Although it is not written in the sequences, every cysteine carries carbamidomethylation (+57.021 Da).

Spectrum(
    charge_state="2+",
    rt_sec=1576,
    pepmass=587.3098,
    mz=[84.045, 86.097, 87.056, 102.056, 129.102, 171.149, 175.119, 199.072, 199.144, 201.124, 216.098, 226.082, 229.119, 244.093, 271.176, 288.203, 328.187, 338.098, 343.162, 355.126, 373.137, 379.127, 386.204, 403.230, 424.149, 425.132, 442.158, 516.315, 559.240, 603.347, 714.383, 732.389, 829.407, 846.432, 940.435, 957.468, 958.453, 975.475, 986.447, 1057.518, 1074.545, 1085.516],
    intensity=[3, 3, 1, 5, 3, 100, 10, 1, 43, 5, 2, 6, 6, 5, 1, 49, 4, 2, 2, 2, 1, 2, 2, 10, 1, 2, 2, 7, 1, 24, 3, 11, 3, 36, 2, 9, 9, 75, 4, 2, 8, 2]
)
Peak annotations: y1 +R (175.119), y2 +L (288.203), y3 +D (403.230), y4 +L (516.315), y5 +S (603.347), y6 +E (732.389), y7 +N (846.432), y8 +E (975.475), y9 +V (1074.545), b2 +VV (199.144), b3 +E (328.187), y2-NH3 (271.176), y3-NH3 (386.204), y6-H2O (714.383), y7-NH3 (829.407), y8-H2O (957.468), y8-NH3 (958.453), y9-NH3 (1057.518), a2 (171.149), internal-SL (201.124), internal-EN-CO (216.098), internal-EN-H2O (226.082), internal-VE (229.119), internal-EN (244.093), internal-VEN (343.162), internal-ENE-H2O (355.126), internal-ENE (373.137), Imm-E-H2O (84.045), Imm-L/I (86.097), Imm-N (87.056), Imm-E (102.056)
Best hit: VVENESLDLR (0.99)
Monoisotopic mass: 1172.6037 Da | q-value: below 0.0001 | Protein: Translation initiation factor IF-2 (infB, Q7MYY7) | Residues: 776-785 | Organism: Photorhabdus laumondii | Precursor neutral mass: 1172.605 Da | Order not fixed by the main ion series: none

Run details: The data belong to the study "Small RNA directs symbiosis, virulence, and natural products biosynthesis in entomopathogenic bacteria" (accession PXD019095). The sample analysed here came from Photorhabdus laumondii. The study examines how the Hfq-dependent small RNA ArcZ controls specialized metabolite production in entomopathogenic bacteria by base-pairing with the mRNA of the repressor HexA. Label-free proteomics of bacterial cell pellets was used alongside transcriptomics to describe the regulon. Enzymatic digestion was performed using trypsin. The instrument used was Q Exactive.